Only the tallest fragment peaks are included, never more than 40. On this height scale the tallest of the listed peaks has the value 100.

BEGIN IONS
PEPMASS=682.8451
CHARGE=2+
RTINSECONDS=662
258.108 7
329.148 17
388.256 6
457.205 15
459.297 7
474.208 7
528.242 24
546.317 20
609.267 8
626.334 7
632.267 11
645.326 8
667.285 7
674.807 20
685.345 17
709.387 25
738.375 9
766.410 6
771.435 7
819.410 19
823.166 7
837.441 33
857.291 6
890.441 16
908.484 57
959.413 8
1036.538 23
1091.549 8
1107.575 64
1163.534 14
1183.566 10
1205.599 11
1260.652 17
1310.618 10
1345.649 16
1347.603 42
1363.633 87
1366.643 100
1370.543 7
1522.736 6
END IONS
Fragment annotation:
388.256 → y4
459.297 → y5
546.317 → y6
709.387 → y7
837.441 → y8
908.484 → y9
1036.538 → y10
1107.575 → y11
258.108 → b2
329.148 → b3
457.205 → b4
528.242 → b5
959.413 → b9-18
Proposed sequence: [Carbamidomethyl]-AEAQAQYSAAVAK (60%); or AE[Carbamidomethyl]AQAQYSAAVAK (10%)
The fragments leave the site open.
Measured neutral mass: 1363.676 Da

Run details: The sample was taken from Homo sapiens. The sample was digested using trypsin. The experiment used maXis as its mass spectrometer.